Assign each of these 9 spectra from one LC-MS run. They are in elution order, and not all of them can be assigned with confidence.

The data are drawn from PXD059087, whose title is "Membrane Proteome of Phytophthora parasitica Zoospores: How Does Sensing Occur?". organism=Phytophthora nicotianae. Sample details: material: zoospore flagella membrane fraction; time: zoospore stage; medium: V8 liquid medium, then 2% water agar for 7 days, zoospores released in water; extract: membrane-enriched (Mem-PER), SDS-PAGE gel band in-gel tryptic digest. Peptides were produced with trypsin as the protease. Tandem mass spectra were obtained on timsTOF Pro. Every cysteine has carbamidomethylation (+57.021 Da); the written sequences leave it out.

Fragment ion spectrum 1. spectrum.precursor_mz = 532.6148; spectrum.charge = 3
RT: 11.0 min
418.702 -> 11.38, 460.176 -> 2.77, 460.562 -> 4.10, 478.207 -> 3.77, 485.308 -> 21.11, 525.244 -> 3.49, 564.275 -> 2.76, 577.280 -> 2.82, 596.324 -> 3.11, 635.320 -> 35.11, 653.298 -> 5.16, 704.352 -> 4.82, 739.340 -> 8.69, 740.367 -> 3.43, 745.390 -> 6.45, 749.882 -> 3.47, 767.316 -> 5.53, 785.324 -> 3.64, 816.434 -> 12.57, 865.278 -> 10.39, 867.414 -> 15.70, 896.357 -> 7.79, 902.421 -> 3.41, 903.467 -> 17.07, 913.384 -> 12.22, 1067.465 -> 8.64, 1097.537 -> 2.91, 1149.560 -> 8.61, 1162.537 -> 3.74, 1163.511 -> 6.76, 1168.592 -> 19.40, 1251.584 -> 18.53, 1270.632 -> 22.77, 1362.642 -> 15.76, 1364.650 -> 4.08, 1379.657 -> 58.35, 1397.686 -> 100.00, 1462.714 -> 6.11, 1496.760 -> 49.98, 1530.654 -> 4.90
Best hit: VVQTAGHSAMEPGIAK [99%]
Mods: none
Error: +5.5 ppm
Residues whose order the peaks leave open: G6-H7, M10-E11, P12-K16
Peak identities: 485.308 is y5, 745.390 is y7, 816.434 is y8, 903.467 is y9, 1097.537 is y11, 1168.592 is y12, 635.320 is y13++, 1397.686 is y14, 1496.760 is y15, 1379.657 is y14-H2O, 740.367 is y15-NH3++

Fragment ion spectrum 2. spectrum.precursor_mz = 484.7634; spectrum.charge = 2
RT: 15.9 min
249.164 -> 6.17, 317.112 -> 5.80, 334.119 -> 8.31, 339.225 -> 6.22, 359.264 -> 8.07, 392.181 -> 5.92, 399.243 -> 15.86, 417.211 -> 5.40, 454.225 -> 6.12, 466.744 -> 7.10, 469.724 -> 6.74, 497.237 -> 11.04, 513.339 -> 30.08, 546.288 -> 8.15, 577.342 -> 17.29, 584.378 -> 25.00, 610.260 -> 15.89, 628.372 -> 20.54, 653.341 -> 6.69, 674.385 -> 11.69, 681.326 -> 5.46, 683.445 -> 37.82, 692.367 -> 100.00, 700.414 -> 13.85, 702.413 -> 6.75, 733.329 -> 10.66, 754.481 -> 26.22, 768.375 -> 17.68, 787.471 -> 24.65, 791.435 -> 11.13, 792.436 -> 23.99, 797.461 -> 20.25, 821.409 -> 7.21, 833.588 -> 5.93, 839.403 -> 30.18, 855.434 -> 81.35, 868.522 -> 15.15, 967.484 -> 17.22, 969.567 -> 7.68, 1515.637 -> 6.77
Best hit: IYDAM[+15.9949]IVK [95%]
Mods: oxidation on M5
Error: +7.6 ppm
Residues whose order the peaks leave open: A4-M5, I6-K8
Peak identities: 359.264 is y3, 577.342 is y5, 692.367 is y6, 855.434 is y7, 392.181 is b3, 610.260 is b5, 513.339 is y5-CH4SO, 628.372 is y6-CH4SO, 791.435 is y7-CH4SO, 249.164 is a2

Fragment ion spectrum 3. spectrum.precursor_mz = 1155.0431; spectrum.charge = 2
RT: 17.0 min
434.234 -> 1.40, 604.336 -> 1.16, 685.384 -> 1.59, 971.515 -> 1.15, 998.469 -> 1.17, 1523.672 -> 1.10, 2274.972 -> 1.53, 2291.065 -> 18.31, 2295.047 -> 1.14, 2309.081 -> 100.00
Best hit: LTVTAAQTANSCNSDGNGIADTK [60%]
Peak identities: 604.336 is y6, 685.384 is b7, 971.515 is b10, 2309.081 is parent

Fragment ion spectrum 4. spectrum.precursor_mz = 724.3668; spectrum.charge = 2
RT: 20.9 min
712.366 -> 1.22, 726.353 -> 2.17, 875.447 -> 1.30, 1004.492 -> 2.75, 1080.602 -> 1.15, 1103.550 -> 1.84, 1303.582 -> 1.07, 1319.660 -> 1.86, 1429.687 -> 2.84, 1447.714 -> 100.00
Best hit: KSEVEYYSMLAK [90%]
Mods: none
Error: +8.7 ppm
Residues whose order the peaks leave open: K1-E3, Y7-K12
Peak identities: 712.366 is y6, 875.447 is y7, 1004.492 is y8, 1103.550 is y9, 1447.714 is parent

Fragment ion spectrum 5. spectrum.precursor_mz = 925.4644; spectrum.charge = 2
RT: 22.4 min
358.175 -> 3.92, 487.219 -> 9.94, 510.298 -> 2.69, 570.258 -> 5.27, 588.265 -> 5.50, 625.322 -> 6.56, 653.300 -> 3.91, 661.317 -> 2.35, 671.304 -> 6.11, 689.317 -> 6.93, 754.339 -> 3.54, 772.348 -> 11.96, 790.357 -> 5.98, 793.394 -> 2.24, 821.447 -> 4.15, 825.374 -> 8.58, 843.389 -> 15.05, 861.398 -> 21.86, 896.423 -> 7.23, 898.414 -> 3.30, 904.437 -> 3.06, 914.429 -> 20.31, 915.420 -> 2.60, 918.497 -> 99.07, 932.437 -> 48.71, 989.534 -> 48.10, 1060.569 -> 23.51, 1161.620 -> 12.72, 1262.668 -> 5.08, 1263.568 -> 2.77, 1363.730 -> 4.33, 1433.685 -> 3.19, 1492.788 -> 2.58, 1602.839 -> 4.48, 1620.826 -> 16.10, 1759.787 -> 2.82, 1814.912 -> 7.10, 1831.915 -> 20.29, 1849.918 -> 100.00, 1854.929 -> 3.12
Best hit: TQQETTTAAPPVDYSLK [99%]
Mods: none
Error: +2.0 ppm
Residues whose order the peaks leave open: T1-Q2, P11-V12, Y14-K17
Peak identities: 510.298 is y4, 625.322 is y5, 821.447 is y7, 918.497 is y8, 989.534 is y9, 1060.569 is y10, 1161.620 is y11, 1262.668 is y12, 1363.730 is y13, 1620.826 is y15, 358.175 is b3, 487.219 is b4, 588.265 is b5, 689.317 is b6, 790.357 is b7, 861.398 is b8, 932.437 is b9, 570.258 is b5-H2O, 671.304 is b6-H2O, 772.348 is b7-H2O, 843.389 is b8-H2O, 914.429 is b9-H2O, 915.420 is b9-NH3, 661.317 is a6, 904.437 is a9, 1849.918 is parent

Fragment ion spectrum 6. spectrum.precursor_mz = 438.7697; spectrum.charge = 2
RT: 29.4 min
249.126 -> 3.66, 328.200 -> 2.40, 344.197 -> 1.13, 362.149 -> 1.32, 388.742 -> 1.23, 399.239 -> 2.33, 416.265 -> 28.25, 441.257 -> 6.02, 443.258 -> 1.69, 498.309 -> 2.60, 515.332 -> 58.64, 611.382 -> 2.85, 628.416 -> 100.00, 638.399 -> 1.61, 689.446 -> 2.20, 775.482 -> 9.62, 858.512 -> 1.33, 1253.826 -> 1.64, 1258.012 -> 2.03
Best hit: TFLVALGR [99%]
Mods: none
Error: +2.2 ppm
Residues whose order the peaks leave open: A5-R8
Peak identities: 416.265 is y4, 515.332 is y5, 628.416 is y6, 775.482 is y7, 249.126 is b2, 328.200 is y3-NH3, 399.239 is y4-NH3, 498.309 is y5-NH3, 611.382 is y6-NH3, 344.197 is b3-H2O, 443.258 is b4-H2O

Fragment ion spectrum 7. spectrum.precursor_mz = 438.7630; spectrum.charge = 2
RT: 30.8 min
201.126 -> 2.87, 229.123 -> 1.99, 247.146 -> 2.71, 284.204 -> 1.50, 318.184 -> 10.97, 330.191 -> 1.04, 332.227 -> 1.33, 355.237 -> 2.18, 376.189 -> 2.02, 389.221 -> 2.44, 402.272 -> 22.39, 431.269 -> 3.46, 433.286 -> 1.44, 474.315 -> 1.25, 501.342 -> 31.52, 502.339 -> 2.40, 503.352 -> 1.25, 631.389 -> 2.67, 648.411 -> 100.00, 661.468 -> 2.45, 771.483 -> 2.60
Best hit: DLFVAIAK [90%]
Mods: none
Error: -0.2 ppm
Residues whose order the peaks leave open: D1-L2, A5-K8
Peak identities: 402.272 is y4, 501.342 is y5, 648.411 is y6, 376.189 is b3, 631.389 is y6-NH3, 201.126 is a2, 247.146 is internal FV, 318.184 is internal FVA, 355.237 is internal VAIA

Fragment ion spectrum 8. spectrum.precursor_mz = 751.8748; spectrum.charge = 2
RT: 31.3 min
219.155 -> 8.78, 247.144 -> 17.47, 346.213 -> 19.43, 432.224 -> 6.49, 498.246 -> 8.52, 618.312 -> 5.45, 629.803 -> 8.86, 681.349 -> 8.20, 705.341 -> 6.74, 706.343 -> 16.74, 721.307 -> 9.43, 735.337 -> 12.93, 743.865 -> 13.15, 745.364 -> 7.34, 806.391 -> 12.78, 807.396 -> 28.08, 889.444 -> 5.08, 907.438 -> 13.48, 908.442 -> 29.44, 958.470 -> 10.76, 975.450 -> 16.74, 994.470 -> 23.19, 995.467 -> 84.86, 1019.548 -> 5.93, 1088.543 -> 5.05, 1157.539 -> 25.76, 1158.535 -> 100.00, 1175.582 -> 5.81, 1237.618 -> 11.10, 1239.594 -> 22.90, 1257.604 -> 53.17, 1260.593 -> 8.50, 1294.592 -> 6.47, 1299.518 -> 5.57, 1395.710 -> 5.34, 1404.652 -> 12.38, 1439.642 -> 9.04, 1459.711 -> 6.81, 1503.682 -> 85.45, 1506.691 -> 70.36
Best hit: VFVYSTTSWGMPK [99%]
Mods: none
Error: +5.0 ppm
Residues whose order the peaks leave open: V1-F2, G10-K13
Peak identities: 432.224 is y4, 618.312 is y5, 705.341 is y6, 806.391 is y7, 907.438 is y8, 994.470 is y9, 1157.539 is y10, 247.144 is b2, 346.213 is b3, 1239.594 is y11-NH3

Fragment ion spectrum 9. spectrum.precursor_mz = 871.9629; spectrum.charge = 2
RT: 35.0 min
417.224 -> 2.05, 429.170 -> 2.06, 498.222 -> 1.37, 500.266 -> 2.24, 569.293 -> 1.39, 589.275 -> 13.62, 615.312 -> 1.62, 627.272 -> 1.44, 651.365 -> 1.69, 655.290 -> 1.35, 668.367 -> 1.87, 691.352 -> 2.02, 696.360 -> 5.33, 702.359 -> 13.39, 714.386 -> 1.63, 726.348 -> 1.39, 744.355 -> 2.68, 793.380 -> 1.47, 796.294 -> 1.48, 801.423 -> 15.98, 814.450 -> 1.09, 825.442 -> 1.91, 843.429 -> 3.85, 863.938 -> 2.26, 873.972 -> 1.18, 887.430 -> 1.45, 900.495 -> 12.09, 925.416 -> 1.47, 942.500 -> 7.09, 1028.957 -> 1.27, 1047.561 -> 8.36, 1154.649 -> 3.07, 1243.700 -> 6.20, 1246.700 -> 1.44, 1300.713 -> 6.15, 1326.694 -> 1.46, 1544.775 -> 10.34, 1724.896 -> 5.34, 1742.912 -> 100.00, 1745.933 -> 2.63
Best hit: VVEDGPVFVVLGDAGNR [99%]
Mods: none
Error: +6.5 ppm
Residues whose order the peaks leave open: E3-D4, P6-V7, G12-D13, A14-R17
Peak identities: 417.224 is y4, 589.275 is y6, 702.359 is y7, 801.423 is y8, 900.495 is y9, 1047.561 is y10, 1243.700 is y12, 1300.713 is y13, 1544.775 is y15, 696.360 is b7, 843.429 is b8, 942.500 is b9, 1154.649 is b11, 1326.694 is b13, 668.367 is a7, 1742.912 is parent